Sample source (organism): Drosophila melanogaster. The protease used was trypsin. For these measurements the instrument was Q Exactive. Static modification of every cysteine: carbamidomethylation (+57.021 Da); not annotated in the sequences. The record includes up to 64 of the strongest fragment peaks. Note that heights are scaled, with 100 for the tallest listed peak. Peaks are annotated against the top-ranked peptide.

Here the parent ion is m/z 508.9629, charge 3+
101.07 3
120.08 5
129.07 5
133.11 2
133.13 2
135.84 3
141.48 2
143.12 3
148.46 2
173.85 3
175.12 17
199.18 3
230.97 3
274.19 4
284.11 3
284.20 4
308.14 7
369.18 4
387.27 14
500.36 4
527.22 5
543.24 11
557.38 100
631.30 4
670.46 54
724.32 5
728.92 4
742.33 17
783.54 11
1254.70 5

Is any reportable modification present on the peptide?
Nope.

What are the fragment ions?
mz,ion
175.12,y1+
274.19,y2+
387.27,y3+
500.36,y4+
557.38,y5+
670.46,y6+
783.54,y7+
543.24,b5+
742.33,b7+
724.32,b7-H2O+
101.07,a1+
284.20,LLG internal

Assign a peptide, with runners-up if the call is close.
QDGLEAQLLGIIVR
P(correct): 0.99

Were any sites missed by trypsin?
There are none.

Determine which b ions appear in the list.
b5 and b7.

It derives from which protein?
Dynein axonemal heavy chain 2 (kl-2, Q5LJP0), residues 3547 to 3560; number of other genes with the same peptide: 1.